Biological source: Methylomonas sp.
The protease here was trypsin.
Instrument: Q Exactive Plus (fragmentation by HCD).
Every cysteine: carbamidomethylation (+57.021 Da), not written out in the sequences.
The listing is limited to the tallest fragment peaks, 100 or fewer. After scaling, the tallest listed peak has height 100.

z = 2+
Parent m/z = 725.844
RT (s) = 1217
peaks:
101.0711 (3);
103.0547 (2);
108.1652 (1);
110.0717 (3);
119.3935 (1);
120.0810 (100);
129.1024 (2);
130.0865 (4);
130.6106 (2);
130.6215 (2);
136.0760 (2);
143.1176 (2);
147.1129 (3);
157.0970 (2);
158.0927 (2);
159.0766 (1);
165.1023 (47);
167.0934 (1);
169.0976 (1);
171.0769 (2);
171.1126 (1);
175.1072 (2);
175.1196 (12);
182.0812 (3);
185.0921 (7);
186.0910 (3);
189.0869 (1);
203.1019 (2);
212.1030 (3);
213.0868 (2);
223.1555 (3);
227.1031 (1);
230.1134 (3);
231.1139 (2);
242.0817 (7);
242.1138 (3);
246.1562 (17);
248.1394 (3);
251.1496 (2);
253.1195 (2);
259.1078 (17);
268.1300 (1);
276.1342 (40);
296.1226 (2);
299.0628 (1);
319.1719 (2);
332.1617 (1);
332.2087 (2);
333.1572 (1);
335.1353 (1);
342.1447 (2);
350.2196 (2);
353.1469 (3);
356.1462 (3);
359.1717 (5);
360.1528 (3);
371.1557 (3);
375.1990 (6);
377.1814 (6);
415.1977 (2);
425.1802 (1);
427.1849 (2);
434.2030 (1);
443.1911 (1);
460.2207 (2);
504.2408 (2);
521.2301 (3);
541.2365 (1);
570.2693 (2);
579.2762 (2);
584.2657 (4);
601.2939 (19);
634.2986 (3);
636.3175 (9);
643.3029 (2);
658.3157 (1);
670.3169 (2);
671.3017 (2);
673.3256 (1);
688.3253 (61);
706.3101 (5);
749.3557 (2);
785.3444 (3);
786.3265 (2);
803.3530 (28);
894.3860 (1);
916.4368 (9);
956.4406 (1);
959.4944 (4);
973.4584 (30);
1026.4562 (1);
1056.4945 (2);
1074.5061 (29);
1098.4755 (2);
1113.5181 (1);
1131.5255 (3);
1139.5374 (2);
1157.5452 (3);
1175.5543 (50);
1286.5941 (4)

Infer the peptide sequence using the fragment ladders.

The precursor is at m/z 725.844, its charge is 2+, and its neutral mass is 1449.673 Da.

Here is the y series, read from the C-terminus and starting from water plus a proton (19.018):
y1 175.1196: +156.1018 = R
y2 246.1562: +71.0366 = A
y3 375.1990: +129.0428 = E
y4 504.2408: +129.0418 = E
y5 601.2939: +97.0531 = P
y6 688.3253: +87.0314 = S
y7 803.3530: +115.0277 = D
y8 916.4368: +113.0838 = L/I
y9 973.4584: +57.0216 = G
y10 1074.5061: +101.0477 = T
y11 1175.5543: +101.0482 = T
Last y ion to MH+: 275.13 = a gap that may be F + Q, or K + M(+15.99) (this step gives no order)

From a start of one proton (1.007), the b ions read from the N-terminal end:
b2 276.1342: +275.1269 = a gap that may be F + Q, or K + M(+15.99) (this step gives no order)
b3 377.1814: +101.0472 = T

That gives {275.1269}TTGLDSPEEAR; these steps do not settle the rest. Each L may be isoleucine.

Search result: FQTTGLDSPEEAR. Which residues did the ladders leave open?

275.1269 Da is FQ, whose residues add up to 275.127.
Calculated mass 1449.674 Da; observed 1449.673 Da.

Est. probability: 99%
Peaks accounted for:
y1: 175.1196
y2: 246.1562
y3: 375.1990
y4: 504.2408
y5: 601.2939
y6: 688.3253
y7: 803.3530
y8: 916.4368
y9: 973.4584
y10: 1074.5061
y11: 1175.5543
b2: 276.1342
b3: 377.1814
y1-NH3: 158.0927
y5-NH3: 584.2657
y6-H2O: 670.3169
y6-NH3: 671.3017
y7-H2O: 785.3444
y7-NH3: 786.3265
y9-NH3: 956.4406
y10-H2O: 1056.4945
y11-H2O: 1157.5452
y11-H2O^2: 579.2762
y12-NH3: 1286.5941
y12-H2O^2: 643.3029
b2-NH3: 259.1078
b3-H2O: 359.1717
b3-NH3: 360.1528
b4-H2O: 460.2207
a2: 248.1394
int. GL-CO: 143.1176
int. SP-CO: 157.0970
int. TG: 159.0766
int. GL: 171.1126
int. TT-CO: 175.1072
int. SP: 185.0921
int. TT: 203.1019
int. QT-H2O: 212.1030
int. PE: 227.1031
int. QT: 230.1134
int. PEE: 356.1462
int. PEEA: 427.1849
imm Q: 101.0711
imm F: 120.0810